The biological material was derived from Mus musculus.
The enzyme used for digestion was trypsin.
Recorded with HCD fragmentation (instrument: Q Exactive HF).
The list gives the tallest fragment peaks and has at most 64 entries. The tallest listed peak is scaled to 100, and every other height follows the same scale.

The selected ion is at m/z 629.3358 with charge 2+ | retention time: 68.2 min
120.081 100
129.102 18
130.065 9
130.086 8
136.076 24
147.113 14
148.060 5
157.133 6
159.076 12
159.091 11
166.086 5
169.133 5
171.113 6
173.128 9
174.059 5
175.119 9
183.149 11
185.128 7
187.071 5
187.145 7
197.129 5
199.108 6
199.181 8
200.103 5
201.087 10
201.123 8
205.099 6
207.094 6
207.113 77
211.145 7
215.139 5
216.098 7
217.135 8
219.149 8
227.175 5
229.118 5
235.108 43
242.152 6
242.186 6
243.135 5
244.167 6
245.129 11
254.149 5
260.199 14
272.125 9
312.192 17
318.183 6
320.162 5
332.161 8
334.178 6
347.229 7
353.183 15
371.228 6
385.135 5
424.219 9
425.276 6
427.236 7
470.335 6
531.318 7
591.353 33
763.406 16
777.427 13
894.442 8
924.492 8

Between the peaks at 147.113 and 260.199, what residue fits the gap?
The interval measures 113.086 and matches leucine or isoleucine (L/I), residue mass 113.084.

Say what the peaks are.
y1 (147.113); y2 (260.199); y3 (347.229); y5 (591.353); y6 (777.427); y7 (924.492); b2 (235.108); b3 (334.178); y1-H2O (129.102); y1-NH3 (130.086); y2-H2O (242.186); a2 (207.113); SL-CO internal (173.128); SL internal (201.123); PF-CO internal (217.135); PF internal (245.129); PFS internal (332.161); imm F (120.081); imm W (159.091)

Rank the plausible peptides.
SFVFWPFSLK
Estimated confidence: 0.99

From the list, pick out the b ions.
b2 and b3.

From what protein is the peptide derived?
Acetyl-coenzyme A transporter 1 (Slc33a1, Q99J27), residues 113 to 122.

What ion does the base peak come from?
m/z 120.081: imm F, the immonium ion of phenylalanine.